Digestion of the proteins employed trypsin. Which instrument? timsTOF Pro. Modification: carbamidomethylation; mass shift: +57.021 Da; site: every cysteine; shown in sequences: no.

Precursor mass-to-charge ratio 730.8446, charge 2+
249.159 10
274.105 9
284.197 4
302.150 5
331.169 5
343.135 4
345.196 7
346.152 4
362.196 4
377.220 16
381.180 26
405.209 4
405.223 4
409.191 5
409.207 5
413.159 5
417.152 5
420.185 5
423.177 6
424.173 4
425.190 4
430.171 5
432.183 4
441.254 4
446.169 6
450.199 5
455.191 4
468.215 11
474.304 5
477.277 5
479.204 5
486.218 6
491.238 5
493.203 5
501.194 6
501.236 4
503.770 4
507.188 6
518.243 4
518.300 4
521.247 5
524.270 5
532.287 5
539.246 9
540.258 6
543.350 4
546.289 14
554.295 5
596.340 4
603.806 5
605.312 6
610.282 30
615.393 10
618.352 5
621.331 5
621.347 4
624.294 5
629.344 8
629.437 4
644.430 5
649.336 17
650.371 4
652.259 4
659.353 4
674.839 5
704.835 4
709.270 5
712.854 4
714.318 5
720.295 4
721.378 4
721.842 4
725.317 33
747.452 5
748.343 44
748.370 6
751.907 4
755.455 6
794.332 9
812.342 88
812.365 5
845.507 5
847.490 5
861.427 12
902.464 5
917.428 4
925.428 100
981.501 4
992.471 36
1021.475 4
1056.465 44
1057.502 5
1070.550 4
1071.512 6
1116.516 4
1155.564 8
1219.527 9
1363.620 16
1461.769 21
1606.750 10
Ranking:
#1 GALYMISDAASSM[+15.9949]K, almost certain
Modified residues: oxidation on M13
Molecular formula: C61H101N15O22S2
Calculated mass: 1459.6687 Da
Precursor error: +4.1 ppm
Backbone bonds with an ion: 9 of 13
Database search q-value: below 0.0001
Protein: Macrophage-capping protein (LOC115192329, A0A673XMD9)
Residues: 241-254
Neutral mass: 1459.675 Da
Ions assigned:
274.11	internal-SDA
381.18	y3
405.21	b4
450.20	y4-18
468.22	y4
518.24	b5-18
539.25	y5
546.29	y6-64
610.28	y6
649.34	b6
721.84	prec-18^2
725.32	y7
748.34	y8-64
794.33	y8-18
812.34	y8
861.43	y9-64
925.43	y9
992.47	y10-64
1056.47	y10
1219.53	y11